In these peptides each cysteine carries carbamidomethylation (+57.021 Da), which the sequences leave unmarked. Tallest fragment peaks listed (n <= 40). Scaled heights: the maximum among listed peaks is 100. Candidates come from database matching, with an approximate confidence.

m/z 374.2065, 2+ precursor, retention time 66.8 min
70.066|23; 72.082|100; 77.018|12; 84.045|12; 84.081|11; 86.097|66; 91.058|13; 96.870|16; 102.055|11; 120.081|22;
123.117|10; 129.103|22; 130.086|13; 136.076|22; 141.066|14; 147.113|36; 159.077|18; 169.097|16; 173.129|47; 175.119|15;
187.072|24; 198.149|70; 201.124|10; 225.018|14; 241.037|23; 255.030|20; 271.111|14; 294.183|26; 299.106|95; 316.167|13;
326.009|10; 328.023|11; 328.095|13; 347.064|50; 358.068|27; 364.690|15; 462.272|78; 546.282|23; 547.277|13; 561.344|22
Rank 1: ADVPAFK (good, 95%)
Modifications: none
Precursor error: +2.9 ppm
Matched intensity: 38%
Protein: Dihydrolipoyllysine-residue acetyltransferase component of pyruvate dehydrogenase complex, mitochondrial (LAT1, P12695)
Residues: 114-120
Species: Saccharomyces cerevisiae
Precursor neutral mass: 746.398 Da
Residues whose order the peaks leave open: A1-D2, P4-A5
Peak annotations: 70.07 (Imm-P); 72.08 (Imm-V); 84.08 (Imm-K-NH3); 120.08 (Imm-F); 129.10 (y1-H2O); 130.09 (y1-NH3); 147.11 (y1); 159.08 (a2); 187.07 (b2); 294.18 (y2); 316.17 (int(PAF)); 462.27 (y4); 561.34 (y5)

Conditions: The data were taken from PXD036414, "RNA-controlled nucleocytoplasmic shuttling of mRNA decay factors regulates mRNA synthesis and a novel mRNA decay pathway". Biological source: Saccharomyces cerevisiae. The sample: treatment: anti-FLAG pull-down (bait Xrn1-FLAG); extract: SDS-PAGE in-gel tryptic digest. Proteolytic enzyme: trypsin. Spectra were recorded on Q Exactive using HCD fragmentation.